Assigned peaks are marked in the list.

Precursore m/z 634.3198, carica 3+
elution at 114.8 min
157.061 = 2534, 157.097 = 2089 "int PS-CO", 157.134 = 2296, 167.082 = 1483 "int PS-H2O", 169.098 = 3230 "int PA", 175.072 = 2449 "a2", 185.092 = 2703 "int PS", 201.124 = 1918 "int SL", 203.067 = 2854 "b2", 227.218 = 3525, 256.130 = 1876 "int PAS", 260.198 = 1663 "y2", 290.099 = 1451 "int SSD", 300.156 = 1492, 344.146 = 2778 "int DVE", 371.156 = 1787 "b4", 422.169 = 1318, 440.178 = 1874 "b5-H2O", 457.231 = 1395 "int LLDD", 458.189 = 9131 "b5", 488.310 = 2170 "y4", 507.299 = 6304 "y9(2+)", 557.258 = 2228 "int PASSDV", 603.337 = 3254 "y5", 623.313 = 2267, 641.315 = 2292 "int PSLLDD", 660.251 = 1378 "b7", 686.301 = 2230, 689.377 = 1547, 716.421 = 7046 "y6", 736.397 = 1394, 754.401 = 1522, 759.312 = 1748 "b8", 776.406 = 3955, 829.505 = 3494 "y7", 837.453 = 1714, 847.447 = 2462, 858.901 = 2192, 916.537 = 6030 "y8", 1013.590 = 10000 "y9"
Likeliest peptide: SDPASSDVEPSLLDDLLK
Confidence: 99%
Formula: C81H133N19O33; Precursor mass error: +3.3 ppm; Explained intensity: 74%; Backbone bonds with an ion: 12 of 17; Protein match: Novel protein (si:dkey-238c7.16, A3KNR2); Protein positions: 113-130; Residues whose order the peaks leave open: S1-D2, P3-A4, S6-D7, D15-L16, L17-K18

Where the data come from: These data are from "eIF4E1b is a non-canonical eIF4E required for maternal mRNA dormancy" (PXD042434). Origin (species): Danio rerio. The proteins were cleaved with trypsin. The spectra were recorded with HCD fragmentation.